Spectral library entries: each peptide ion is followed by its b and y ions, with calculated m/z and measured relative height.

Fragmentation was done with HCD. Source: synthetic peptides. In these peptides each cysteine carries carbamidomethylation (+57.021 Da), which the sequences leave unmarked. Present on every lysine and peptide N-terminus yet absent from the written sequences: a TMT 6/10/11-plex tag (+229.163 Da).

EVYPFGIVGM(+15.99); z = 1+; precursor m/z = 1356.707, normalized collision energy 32
> 223.075	2 = y2
> 322.143	3 = y3
> 359.213	22 = b1
> 458.281	50 = b2
> 492.249	1 = y5
> 621.345	100 = b3
> 718.397	8 = b4
> 736.370	13 = y7
> 865.466	20 = b5
> 899.433	4 = y8
> 922.487	44 = b6
> 1035.571	41 = b7
> 1134.640	23 = b8
> 1191.661	7 = b9

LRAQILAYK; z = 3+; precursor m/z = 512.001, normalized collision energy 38
> 250.181	14 = b2^2
> 270.173	4 = y2^2
> 285.700	6 = b3^2
> 343.254	12 = b1
> 349.729	27 = b4^2
> 376.276	98 = y1
> 406.271	22 = b5^2
> 462.813	36 = b6^2
> 498.332	34 = b7^2
> 539.339	76 = y2
> 570.393	17 = b3
> 579.863	9 = b8^2
> 610.376	100 = y3
> 698.451	9 = b4
> 723.460	41 = y4
> 811.535	13 = b5
> 924.619	7 = b6
> 995.656	10 = b7

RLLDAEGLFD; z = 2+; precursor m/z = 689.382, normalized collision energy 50
> 134.045	8 = y1
> 281.113	31 = y2
> 386.271	63 = b1
> 399.755	20 = b5^2
> 464.277	29 = b6^2
> 492.787	18 = b7^2
> 499.355	14 = b2
> 612.439	24 = b3
> 727.466	100 = b4
> 798.503	12 = b5
> 927.546	24 = b6
> 984.568	14 = b7

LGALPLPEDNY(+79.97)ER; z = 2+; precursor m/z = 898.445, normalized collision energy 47
> 175.119	46 = y1
> 304.162	7 = y2
> 343.254	33 = b1
> 400.276	92 = b2
> 471.313	100 = b3
> 547.191	4 = y3
> 584.397	45 = b4
> 661.234	36 = y4
> 681.450	4 = b5
> 776.261	9 = y5
> 794.534	4 = b6
> 1002.356	8 = y7
> 1212.493	3 = y9

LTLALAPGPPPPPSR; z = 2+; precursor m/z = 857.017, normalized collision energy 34
> 175.119	6 = y1
> 343.254	35 = b1
> 359.204	3 = y3
> 374.211	2 = y7^2
> 444.302	30 = b2
> 451.248	1 = y9^2
> 456.257	7 = y4
> 486.767	1 = y10^2
> 553.309	8 = y5
> 557.386	29 = b3
> 628.423	58 = b4
> 650.362	8 = y6
> 741.507	58 = b5
> 747.415	14 = y7
> 804.436	8 = y8
> 812.544	80 = b6
> 901.489	100 = y9
> 966.619	19 = b8
> 972.526	35 = y10
> 1063.671	3 = b9
> 1085.610	22 = y11
> 1156.647	20 = y12
> 1269.731	11 = y13
> 1370.779	16 = y14
> 1538.914	1 = b14

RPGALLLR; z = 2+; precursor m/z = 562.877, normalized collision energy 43
> 175.119	100 = y1
> 288.203	10 = y2
> 306.195	6 = b4^2
> 362.737	17 = b5^2
> 370.245	7 = y7^2
> 386.271	27 = b1
> 401.287	3 = y3
> 419.279	16 = b6^2
> 475.821	8 = b7^2
> 514.371	2 = y4
> 540.346	2 = b3
> 585.408	2 = y5
> 611.383	5 = b4
> 642.430	4 = y6
> 724.467	14 = b5
> 739.482	73 = y7
> 837.551	12 = b6

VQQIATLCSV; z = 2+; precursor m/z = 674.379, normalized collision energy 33
> 118.086	8 = y1
> 205.118	44 = y2
> 329.239	7 = b1
> 365.149	53 = y3
> 457.297	13 = b2
> 579.281	4 = y5
> 585.356	75 = b3
> 698.440	59 = b4
> 769.477	88 = b5
> 870.525	100 = b6
> 983.609	48 = b7
> 1143.639	20 = b8

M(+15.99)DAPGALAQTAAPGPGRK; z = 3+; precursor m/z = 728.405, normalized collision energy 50
> 343.729	3 = y4^2
> 376.276	100 = y1
> 377.206	8 = b1
> 420.766	24 = y6^2
> 456.285	8 = y7^2
> 491.803	8 = y8^2
> 492.233	41 = b2
> 532.377	3 = y2
> 542.327	3 = y9^2
> 563.270	46 = b3
> 606.357	3 = y10^2
> 641.875	3 = y11^2
> 686.451	14 = y4
> 698.417	5 = y12^2
> 717.344	43 = b5
> 743.473	14 = y5
> 788.381	49 = b6
> 840.525	62 = y6
> 901.465	8 = b7
> 911.562	16 = y7
> 972.502	3 = b8
> 982.600	19 = y8
> 1083.647	14 = y9
> 1211.706	8 = y10
> 1282.743	11 = y11

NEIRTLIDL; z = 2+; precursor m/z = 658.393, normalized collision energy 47
> 132.102	8 = y1
> 247.129	12 = y2
> 344.213	33 = b1
> 371.724	23 = b4^2
> 422.248	10 = b5^2
> 473.256	100 = b2
> 478.790	8 = b6^2
> 535.332	4 = b7^2
> 586.340	34 = b3
> 592.845	6 = b8^2
> 730.446	11 = y6
> 742.441	1 = b4
> 843.530	8 = y7
> 972.572	1 = y8

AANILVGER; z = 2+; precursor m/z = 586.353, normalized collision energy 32
> 175.119	99 = y1
> 301.207	33 = b1
> 304.162	4 = y2
> 361.183	13 = y3
> 372.244	18 = b2
> 460.251	13 = y4
> 486.287	41 = b3
> 573.336	18 = y5
> 599.371	96 = b4
> 686.420	10 = y6
> 712.456	100 = b5
> 800.462	26 = y7
> 811.524	61 = b6
> 868.545	25 = b7
> 871.500	46 = y8
> 997.588	49 = b8

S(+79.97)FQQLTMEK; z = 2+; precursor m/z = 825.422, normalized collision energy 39
> 376.276	100 = y1
> 397.169	24 = b1
> 505.318	45 = y2
> 544.237	2 = b2
> 636.359	46 = y3
> 672.296	7 = b3
> 737.406	57 = y4
> 800.354	7 = b4
> 850.491	31 = y5
> 978.549	15 = y6
> 1106.608	9 = y7
> 1253.676	6 = y8

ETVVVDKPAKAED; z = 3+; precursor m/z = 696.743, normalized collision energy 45
> 134.045	2 = y1
> 359.213	95 = b1
> 460.260	100 = b2
> 559.329	94 = b3
> 608.869	26 = y7^2
> 615.379	13 = b7^2
> 658.397	67 = b4
> 663.905	1 = b8^2
> 666.382	2 = y8^2
> 691.382	18 = y4
> 699.424	5 = b9^2
> 715.916	1 = y9^2
> 757.466	20 = b5
> 762.419	9 = y5
> 765.451	2 = y10^2
> 814.985	2 = y11^2
> 859.472	50 = y6
> 872.493	50 = b6
> 1216.730	4 = y7
> 1331.757	2 = y8
> 1430.826	2 = y9
> 1529.894	2 = y10

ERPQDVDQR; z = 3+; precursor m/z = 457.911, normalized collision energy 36
> 175.119	15 = y1
> 258.161	3 = b2^2
> 303.178	96 = y2
> 359.213	3 = b1
> 418.204	7 = y3
> 428.230	44 = b5^2
> 477.764	9 = b6^2
> 517.273	10 = y4
> 535.277	100 = b7^2
> 599.307	8 = b8^2
> 632.300	7 = y5
> 760.358	3 = y6
> 857.411	3 = y7

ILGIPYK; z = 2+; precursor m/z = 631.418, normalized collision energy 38
> 343.254	40 = b1
> 376.276	23 = y1
> 456.338	18 = b2
> 513.360	52 = b3
> 539.339	5 = y2
> 626.444	39 = b4
> 636.392	100 = y3
> 749.476	5 = y4
> 806.497	11 = y5
> 886.560	1 = b6
> 919.581	12 = y6